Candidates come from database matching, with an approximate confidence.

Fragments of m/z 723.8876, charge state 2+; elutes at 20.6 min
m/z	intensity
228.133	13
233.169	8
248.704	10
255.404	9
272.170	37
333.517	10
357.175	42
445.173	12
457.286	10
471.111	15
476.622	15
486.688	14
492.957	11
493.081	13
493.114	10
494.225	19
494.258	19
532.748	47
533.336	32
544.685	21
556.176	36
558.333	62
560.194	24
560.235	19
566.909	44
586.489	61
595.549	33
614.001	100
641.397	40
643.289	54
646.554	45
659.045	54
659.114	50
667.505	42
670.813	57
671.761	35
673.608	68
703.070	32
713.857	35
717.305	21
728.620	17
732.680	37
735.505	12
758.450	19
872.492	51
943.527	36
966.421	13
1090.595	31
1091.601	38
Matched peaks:
b2+: 228.133
y2+: 272.170
b3+: 357.175
y4+: 457.286
y5+: 558.333
y7+: 758.450
y8+: 872.492
y9+: 943.527
y10+: 1090.595
y10+ 13C: 1091.601
Putative peptide: LNEFANTVTGKPR
Estimated confidence: high, 99%
Mods: none
Formula: C63H103N19O20
Mass error: -1.4 ppm
Explained intensity: 22%
Species: Spironucleus salmonicida
Order taken from the database: L1-N2, T7-V8, G10-K11, P12-R13

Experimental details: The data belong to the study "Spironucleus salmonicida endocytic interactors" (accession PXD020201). The sample was prepared from Spironucleus salmonicida. Sample details: extract: native anti-HA co-immunoprecipitation eluate. Protease for the digest: trypsin. Run on Orbitrap Fusion Lumos.